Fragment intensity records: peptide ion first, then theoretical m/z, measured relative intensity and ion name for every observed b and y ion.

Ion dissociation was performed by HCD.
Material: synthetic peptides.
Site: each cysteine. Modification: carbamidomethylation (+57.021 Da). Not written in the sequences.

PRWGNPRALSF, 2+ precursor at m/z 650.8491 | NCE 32
166.086	65	y1
253.118	40	y2
254.161	70	b2
432.733	44	b7++
468.252	18	b8++
524.794	19	b9++
568.310	33	b10++
602.323	24	y10++
611.305	42	b5
690.393	33	y6
861.458	35	y8
1047.537	100	y9

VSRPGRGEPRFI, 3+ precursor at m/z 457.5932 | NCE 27
132.102	8	y1
327.196	7	b6++
420.228	100	b8++
514.785	12	y9++
532.324	17	y4
546.805	3	b10++
620.339	6	b11++
718.388	2	y6

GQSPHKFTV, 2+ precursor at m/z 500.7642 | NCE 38
110.071	28	imm. H
118.086	15	y1
186.087	100	b2
219.134	28	y2
273.119	20	b3
316.182	12	y5++
318.167	1	b6++
364.708	16	y6++
366.202	2	y3
370.172	1	b4
391.701	2	b7++
408.224	4	y7++
442.225	2	b8++
494.297	33	y4
507.231	6	b5
631.356	24	y5
635.326	11	b6
728.409	15	y6
782.394	4	b7
815.441	5	y7
883.442	1	b8

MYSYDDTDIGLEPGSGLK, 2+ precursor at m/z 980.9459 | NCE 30
147.113	2	y1
260.197	1	y2
295.111	18	b2
317.218	5	y3
382.143	13	b3
404.250	4	y4
461.272	3	y5
558.325	100	y6
660.233	2	b5
687.367	14	y7
775.260	2	b6
800.451	6	y8
857.473	46	y9
876.308	1	b7
970.557	14	y10
991.335	3	b8
1085.584	11	y11
1161.440	1	b10
1186.631	9	y12
1301.658	8	y13
1416.685	11	y14
1579.749	4	y15
1666.781	5	y16

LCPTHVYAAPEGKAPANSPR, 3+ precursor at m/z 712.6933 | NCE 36
175.119	12	y1
272.172	6	y2
274.122	17	b2
321.172	15	y6++
356.690	4	y7++
359.204	3	y3
473.247	6	y4
544.284	11	y5
562.296	18	y11++
597.815	4	y12++
609.281	7	b5
641.337	100	y6
708.350	7	b6
712.374	75	y7
840.469	5	y8
897.490	20	y9
931.979	5	y18++
942.450	7	b8
1013.487	10	b9
1026.533	5	y10
1123.585	38	y11
1194.623	11	y12
1265.660	7	y13
1428.723	17	y14

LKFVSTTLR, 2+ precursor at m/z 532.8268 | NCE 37
175.119	15	y1
242.186	19	b2
288.203	3	y2
389.251	15	y3
389.255	15	b3
476.285	7	y8++
488.323	1	b4
490.298	5	y4
575.355	1	b5
577.330	35	y5
676.399	42	y6
676.403	42	b6
777.451	1	b7
823.467	100	y7
951.562	3	y8

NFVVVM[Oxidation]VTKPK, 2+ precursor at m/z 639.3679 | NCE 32
147.113	8	y1
244.166	43	y2
262.119	92	b2
360.210	1	y6++
361.187	100	b3
372.261	15	y3
409.744	8	y7++
459.278	7	y8++
460.255	16	b4
473.308	13	y4
508.812	16	y9++
559.324	4	b5
572.377	13	y5
582.346	8	y10++
706.359	5	b6
719.412	23	y6
805.428	3	b7
818.480	46	y7
906.475	2	b8
917.549	63	y8
1016.617	36	y9

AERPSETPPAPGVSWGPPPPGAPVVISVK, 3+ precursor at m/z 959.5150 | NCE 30
147.113	3	y1
246.181	1	y2
333.213	6	y3
357.188	4	b3
446.297	2	y4
483.238	2	b9++
483.803	7	y10++
518.757	2	b10++
532.329	35	y11++
545.366	2	y5
567.283	3	b11++
580.856	36	y12++
595.794	4	b12++
629.382	100	y13++
645.328	5	b13++
657.893	4	y14++
670.315	4	b6
688.844	3	b14++
741.487	7	y7
771.363	14	b7
781.884	2	b15++
810.394	14	b16++
858.921	5	b17++
868.416	2	b8
869.545	2	y9
907.447	4	b18++
921.020	9	y19++
966.598	14	y10
1036.506	32	b10
1053.591	4	y22++
1063.651	33	y11
1160.704	34	y12
1190.580	4	b12
1257.757	28	y13
1289.648	9	b13
1314.778	17	y14
1376.680	6	b14
1500.857	2	y15
1562.760	8	b15
1619.781	32	b16

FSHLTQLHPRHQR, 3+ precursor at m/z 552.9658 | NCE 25
175.119	5	y1
235.108	5	b2
347.199	10	y5++
372.167	19	b3
415.728	6	y6++
472.270	10	y7++
485.251	12	b4
536.300	9	y8++
586.823	79	y9++
643.365	100	y10++
711.895	42	y11++
755.411	8	y12++

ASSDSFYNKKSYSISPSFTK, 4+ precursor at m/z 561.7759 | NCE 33
147.113	49	y1
159.076	45	b2
248.160	20	y2
290.160	43	y5++
333.676	9	y6++
395.229	17	y3
482.261	29	y4
550.623	7	y14+++
579.314	100	y5
588.281	8	b16+++
628.656	16	y16+++
666.346	86	y6
666.998	13	y17+++
686.877	9	y12++
696.009	44	y18+++
725.020	29	y19+++
743.899	18	y13++
779.430	20	y7
825.430	13	y14++
866.462	30	y8
942.481	11	y16++
1029.525	11	y9
1116.557	14	y10

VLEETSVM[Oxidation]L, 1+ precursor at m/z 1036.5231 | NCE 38
132.102	1	y1
213.160	100	b2
279.137	88	y2
342.202	47	b3
378.206	10	y3
471.245	20	b4
572.293	4	b5
659.325	3	b6

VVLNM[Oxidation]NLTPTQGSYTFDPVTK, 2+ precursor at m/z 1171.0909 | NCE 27
147.113	4	y1
199.144	16	b2
248.160	22	y2
312.228	5	b3
347.229	2	y3
426.271	12	b4
444.282	94	y4
559.309	26	y5
672.328	5	y12++
687.349	17	b6
706.377	12	y6
720.854	3	y13++
771.378	6	y14++
800.433	23	b7
807.425	17	y7
901.481	22	b8
970.488	8	y8
1015.480	3	y18++
1057.520	5	y9
1114.542	23	y10
1227.640	2	b11
1242.600	4	y11
1343.648	2	y12
1440.701	100	y13
1541.748	32	y14
1654.832	5	y15

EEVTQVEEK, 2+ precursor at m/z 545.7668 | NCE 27
147.113	9	y1
259.092	34	b2
276.155	18	y2
316.666	2	y5++
358.161	7	b3
367.190	20	y6++
405.198	35	y3
416.724	15	y7++
459.209	2	b4
481.245	1	y8++
504.266	52	y4
587.267	4	b5
632.325	37	y5
686.336	2	b6
733.373	100	y6
832.441	49	y7
944.421	1	b8
961.484	3	y8

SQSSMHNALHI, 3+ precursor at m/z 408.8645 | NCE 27
132.102	50	y1
216.098	25	b2
269.161	26	y2
352.696	20	y6++
418.216	14	y7++
453.282	7	y4
461.732	13	y8++
505.248	100	y9++
567.325	16	y5
704.384	13	y6